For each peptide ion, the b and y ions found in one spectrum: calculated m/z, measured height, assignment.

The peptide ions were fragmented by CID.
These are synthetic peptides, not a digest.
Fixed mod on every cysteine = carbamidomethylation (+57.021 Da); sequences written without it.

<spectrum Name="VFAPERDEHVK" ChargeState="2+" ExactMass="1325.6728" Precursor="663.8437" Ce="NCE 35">
<peaks>
<pt mz="246.181" intensity="7" assignment="y2"/>
<pt mz="247.144" intensity="9" assignment="b2"/>
<pt mz="318.181" intensity="3" assignment="b3"/>
<pt mz="383.240" intensity="7" assignment="y3"/>
<pt mz="505.257" intensity="21" assignment="y8²⁺"/>
<pt mz="512.283" intensity="30" assignment="y4"/>
<pt mz="541.257" intensity="100" assignment="b9²⁺"/>
<pt mz="544.277" intensity="2" assignment="b5"/>
<pt mz="590.791" intensity="53" assignment="b10²⁺"/>
<pt mz="614.309" intensity="9" assignment="y10²⁺"/>
<pt mz="627.310" intensity="2" assignment="y5"/>
<pt mz="700.378" intensity="1" assignment="b6"/>
<pt mz="783.411" intensity="5" assignment="y6"/>
<pt mz="815.405" intensity="53" assignment="b7"/>
<pt mz="912.453" intensity="1" assignment="y7"/>
<pt mz="944.447" intensity="19" assignment="b8"/>
<pt mz="1009.506" intensity="17" assignment="y8"/>
<pt mz="1080.543" intensity="8" assignment="y9"/>
<pt mz="1081.506" intensity="32" assignment="b9"/>
<pt mz="1180.575" intensity="13" assignment="b10"/>
</peaks>
</spectrum>

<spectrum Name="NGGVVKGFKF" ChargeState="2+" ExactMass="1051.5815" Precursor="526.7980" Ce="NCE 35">
<peaks>
<pt mz="166.086" intensity="18" assignment="y1"/>
<pt mz="172.072" intensity="15" assignment="b2"/>
<pt mz="229.093" intensity="56" assignment="b3"/>
<pt mz="294.181" intensity="15" assignment="y2"/>
<pt mz="313.687" intensity="3" assignment="y5²⁺"/>
<pt mz="328.162" intensity="39" assignment="b4"/>
<pt mz="363.221" intensity="1" assignment="y6²⁺"/>
<pt mz="380.211" intensity="3" assignment="b8²⁺"/>
<pt mz="412.755" intensity="11" assignment="y7²⁺"/>
<pt mz="427.230" intensity="20" assignment="b5"/>
<pt mz="441.250" intensity="25" assignment="y3"/>
<pt mz="444.259" intensity="17" assignment="b9²⁺"/>
<pt mz="469.777" intensity="45" assignment="y9²⁺"/>
<pt mz="498.271" intensity="33" assignment="y4"/>
<pt mz="555.325" intensity="3" assignment="b6"/>
<pt mz="612.346" intensity="5" assignment="b7"/>
<pt mz="626.366" intensity="29" assignment="y5"/>
<pt mz="725.434" intensity="100" assignment="y6"/>
<pt mz="759.415" intensity="46" assignment="b8"/>
<pt mz="824.503" intensity="15" assignment="y7"/>
<pt mz="881.524" intensity="11" assignment="y8"/>
<pt mz="887.510" intensity="21" assignment="b9"/>
<pt mz="938.546" intensity="4" assignment="y9"/>
</peaks>
</spectrum>

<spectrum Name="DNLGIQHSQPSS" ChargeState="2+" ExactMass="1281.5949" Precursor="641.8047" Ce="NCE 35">
<peaks>
<pt mz="230.077" intensity="3" assignment="b2"/>
<pt mz="290.135" intensity="41" assignment="y3"/>
<pt mz="343.161" intensity="2" assignment="b3"/>
<pt mz="400.183" intensity="3" assignment="b4"/>
<pt mz="497.241" intensity="1" assignment="b9²⁺"/>
<pt mz="513.267" intensity="4" assignment="b5"/>
<pt mz="527.270" intensity="6" assignment="y10²⁺"/>
<pt mz="545.767" intensity="5" assignment="b10²⁺"/>
<pt mz="584.291" intensity="4" assignment="y11²⁺"/>
<pt mz="589.283" intensity="36" assignment="b11²⁺"/>
<pt mz="770.343" intensity="7" assignment="y7"/>
<pt mz="778.384" intensity="2" assignment="b7"/>
<pt mz="865.416" intensity="2" assignment="b8"/>
<pt mz="883.427" intensity="3" assignment="y8"/>
<pt mz="940.448" intensity="9" assignment="y9"/>
<pt mz="993.475" intensity="100" assignment="b9"/>
<pt mz="1053.532" intensity="2" assignment="y10"/>
</peaks>
</spectrum>

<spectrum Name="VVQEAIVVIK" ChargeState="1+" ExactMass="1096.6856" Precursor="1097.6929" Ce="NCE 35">
<peaks>
<pt mz="327.203" intensity="1" assignment="b3"/>
<pt mz="359.265" intensity="2" assignment="y3"/>
<pt mz="456.245" intensity="5" assignment="b4"/>
<pt mz="458.334" intensity="15" assignment="y4"/>
<pt mz="527.282" intensity="24" assignment="b5"/>
<pt mz="571.418" intensity="7" assignment="y5"/>
<pt mz="640.366" intensity="62" assignment="b6"/>
<pt mz="642.455" intensity="9" assignment="y6"/>
<pt mz="739.435" intensity="100" assignment="b7"/>
<pt mz="771.497" intensity="3" assignment="y7"/>
<pt mz="838.503" intensity="69" assignment="b8"/>
<pt mz="899.556" intensity="3" assignment="y8"/>
<pt mz="951.587" intensity="16" assignment="b9"/>
</peaks>
</spectrum>

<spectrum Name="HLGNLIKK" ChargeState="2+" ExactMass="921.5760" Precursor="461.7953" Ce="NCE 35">
<peaks>
<pt mz="147.113" intensity="11" assignment="y1"/>
<pt mz="251.150" intensity="54" assignment="b2"/>
<pt mz="275.208" intensity="11" assignment="y2"/>
<pt mz="336.724" intensity="1" assignment="y6²⁺"/>
<pt mz="388.292" intensity="6" assignment="y3"/>
<pt mz="393.266" intensity="7" assignment="y7²⁺"/>
<pt mz="422.215" intensity="6" assignment="b4"/>
<pt mz="501.376" intensity="1" assignment="y4"/>
<pt mz="535.299" intensity="18" assignment="b5"/>
<pt mz="615.419" intensity="2" assignment="y5"/>
<pt mz="648.383" intensity="63" assignment="b6"/>
<pt mz="672.440" intensity="100" assignment="y6"/>
<pt mz="776.478" intensity="52" assignment="b7"/>
<pt mz="785.524" intensity="38" assignment="y7"/>
</peaks>
</spectrum>

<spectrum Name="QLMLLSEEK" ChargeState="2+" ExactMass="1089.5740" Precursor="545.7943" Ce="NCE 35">
<peaks>
<pt mz="242.150" intensity="7" assignment="b2"/>
<pt mz="276.155" intensity="7" assignment="y2"/>
<pt mz="373.190" intensity="5" assignment="b3"/>
<pt mz="405.198" intensity="9" assignment="y3"/>
<pt mz="425.223" intensity="11" assignment="y7²⁺"/>
<pt mz="486.274" intensity="3" assignment="b4"/>
<pt mz="492.230" intensity="100" assignment="y4"/>
<pt mz="599.359" intensity="3" assignment="b5"/>
<pt mz="605.314" intensity="76" assignment="y5"/>
<pt mz="718.398" intensity="27" assignment="y6"/>
<pt mz="815.433" intensity="2" assignment="b7"/>
<pt mz="849.439" intensity="30" assignment="y7"/>
</peaks>
</spectrum>

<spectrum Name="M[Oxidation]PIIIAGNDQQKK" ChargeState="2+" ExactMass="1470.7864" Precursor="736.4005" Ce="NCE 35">
<peaks>
<pt mz="245.095" intensity="6" assignment="b2"/>
<pt mz="275.208" intensity="3" assignment="y2"/>
<pt mz="358.180" intensity="32" assignment="b3"/>
<pt mz="380.701" intensity="1" assignment="y6²⁺"/>
<pt mz="403.266" intensity="3" assignment="y3"/>
<pt mz="444.730" intensity="2" assignment="y8²⁺"/>
<pt mz="471.264" intensity="33" assignment="b4"/>
<pt mz="501.272" intensity="5" assignment="y9²⁺"/>
<pt mz="531.325" intensity="17" assignment="y4"/>
<pt mz="557.814" intensity="14" assignment="y10²⁺"/>
<pt mz="584.348" intensity="23" assignment="b5"/>
<pt mz="614.356" intensity="29" assignment="y11²⁺"/>
<pt mz="646.352" intensity="8" assignment="y5"/>
<pt mz="655.385" intensity="24" assignment="b6"/>
<pt mz="662.883" intensity="16" assignment="y12²⁺"/>
<pt mz="712.406" intensity="9" assignment="b7"/>
<pt mz="760.395" intensity="9" assignment="y6"/>
<pt mz="817.416" intensity="73" assignment="y7"/>
<pt mz="826.449" intensity="3" assignment="b8"/>
<pt mz="888.453" intensity="82" assignment="y8"/>
<pt mz="941.476" intensity="15" assignment="b9"/>
<pt mz="1001.537" intensity="100" assignment="y9"/>
<pt mz="1069.535" intensity="5" assignment="b10"/>
<pt mz="1114.621" intensity="54" assignment="y10"/>
<pt mz="1197.593" intensity="8" assignment="b11"/>
<pt mz="1227.706" intensity="9" assignment="y11"/>
<pt mz="1324.758" intensity="2" assignment="y12"/>
<pt mz="1325.688" intensity="6" assignment="b12"/>
</peaks>
</spectrum>

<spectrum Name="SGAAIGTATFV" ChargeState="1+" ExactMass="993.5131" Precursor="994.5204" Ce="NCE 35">
<peaks>
<pt mz="400.219" intensity="4" assignment="b5"/>
<pt mz="538.287" intensity="2" assignment="y5"/>
<pt mz="558.288" intensity="4" assignment="b7"/>
<pt mz="595.309" intensity="15" assignment="y6"/>
<pt mz="629.325" intensity="25" assignment="b8"/>
<pt mz="708.393" intensity="23" assignment="y7"/>
<pt mz="730.373" intensity="31" assignment="b9"/>
<pt mz="779.430" intensity="10" assignment="y8"/>
<pt mz="877.441" intensity="100" assignment="b10"/>
</peaks>
</spectrum>

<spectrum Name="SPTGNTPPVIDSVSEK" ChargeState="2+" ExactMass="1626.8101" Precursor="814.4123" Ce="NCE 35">
<peaks>
<pt mz="363.187" intensity="5" assignment="y3"/>
<pt mz="457.204" intensity="5" assignment="b5"/>
<pt mz="535.790" intensity="5" assignment="y10²⁺"/>
<pt mz="549.288" intensity="9" assignment="y5"/>
<pt mz="558.252" intensity="17" assignment="b6"/>
<pt mz="664.315" intensity="9" assignment="y6"/>
<pt mz="722.370" intensity="4" assignment="y14²⁺"/>
<pt mz="770.896" intensity="4" assignment="y15²⁺"/>
<pt mz="777.399" intensity="10" assignment="y7"/>
<pt mz="851.426" intensity="2" assignment="b9"/>
<pt mz="964.510" intensity="3" assignment="b10"/>
<pt mz="973.520" intensity="8" assignment="y9"/>
<pt mz="1070.573" intensity="100" assignment="y10"/>
<pt mz="1079.537" intensity="6" assignment="b11"/>
<pt mz="1171.620" intensity="15" assignment="y11"/>
<pt mz="1265.637" intensity="2" assignment="b13"/>
<pt mz="1285.663" intensity="5" assignment="y12"/>
<pt mz="1342.685" intensity="8" assignment="y13"/>
<pt mz="1443.733" intensity="3" assignment="y14"/>
<pt mz="1481.712" intensity="1" assignment="b15"/>
</peaks>
</spectrum>

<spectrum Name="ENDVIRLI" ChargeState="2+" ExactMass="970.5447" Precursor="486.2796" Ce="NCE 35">
<peaks>
<pt mz="244.093" intensity="14" assignment="b2"/>
<pt mz="245.186" intensity="5" assignment="y2"/>
<pt mz="359.120" intensity="1" assignment="b3"/>
<pt mz="364.190" intensity="2" assignment="b6²⁺"/>
<pt mz="401.287" intensity="15" assignment="y3"/>
<pt mz="420.732" intensity="16" assignment="b7²⁺"/>
<pt mz="421.758" intensity="17" assignment="y7²⁺"/>
<pt mz="458.188" intensity="100" assignment="b4"/>
<pt mz="514.371" intensity="16" assignment="y4"/>
<pt mz="571.272" intensity="1" assignment="b5"/>
<pt mz="613.440" intensity="2" assignment="y5"/>
<pt mz="727.373" intensity="5" assignment="b6"/>
<pt mz="728.466" intensity="5" assignment="y6"/>
<pt mz="840.457" intensity="12" assignment="b7"/>
</peaks>
</spectrum>

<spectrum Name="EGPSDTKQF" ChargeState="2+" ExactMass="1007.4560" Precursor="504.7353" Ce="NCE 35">
<peaks>
<pt mz="166.086" intensity="65" assignment="y1"/>
<pt mz="294.145" intensity="29" assignment="y2"/>
<pt mz="358.167" intensity="13" assignment="b7²⁺"/>
<pt mz="371.156" intensity="3" assignment="b4"/>
<pt mz="411.703" intensity="90" assignment="y7²⁺"/>
<pt mz="422.240" intensity="71" assignment="y3"/>
<pt mz="440.214" intensity="10" assignment="y8²⁺"/>
<pt mz="486.183" intensity="100" assignment="b5"/>
<pt mz="523.287" intensity="48" assignment="y4"/>
<pt mz="587.231" intensity="6" assignment="b6"/>
<pt mz="638.314" intensity="32" assignment="y5"/>
<pt mz="715.326" intensity="23" assignment="b7"/>
<pt mz="725.346" intensity="6" assignment="y6"/>
<pt mz="822.399" intensity="3" assignment="y7"/>
<pt mz="843.384" intensity="29" assignment="b8"/>
<pt mz="879.421" intensity="6" assignment="y8"/>
</peaks>
</spectrum>

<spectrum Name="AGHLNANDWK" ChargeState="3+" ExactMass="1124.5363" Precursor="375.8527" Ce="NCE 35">
<peaks>
<pt mz="129.066" intensity="6" assignment="b2"/>
<pt mz="147.113" intensity="5" assignment="y1"/>
<pt mz="224.613" intensity="9" assignment="y3²⁺"/>
<pt mz="247.130" intensity="5" assignment="b5²⁺"/>
<pt mz="266.125" intensity="5" assignment="b3"/>
<pt mz="281.635" intensity="38" assignment="y4²⁺"/>
<pt mz="282.648" intensity="15" assignment="b6²⁺"/>
<pt mz="317.153" intensity="29" assignment="y5²⁺"/>
<pt mz="333.192" intensity="100" assignment="y2"/>
<pt mz="339.670" intensity="41" assignment="b7²⁺"/>
<pt mz="379.209" intensity="3" assignment="b4"/>
<pt mz="397.183" intensity="86" assignment="b8²⁺"/>
<pt mz="430.717" intensity="7" assignment="y7²⁺"/>
<pt mz="448.219" intensity="54" assignment="y3"/>
<pt mz="490.223" intensity="11" assignment="b9²⁺"/>
<pt mz="493.252" intensity="22" assignment="b5"/>
<pt mz="499.246" intensity="5" assignment="y8²⁺"/>
<pt mz="527.757" intensity="22" assignment="y9²⁺"/>
<pt mz="562.262" intensity="39" assignment="y4"/>
<pt mz="564.289" intensity="18" assignment="b6"/>
<pt mz="633.299" intensity="9" assignment="y5"/>
</peaks>
</spectrum>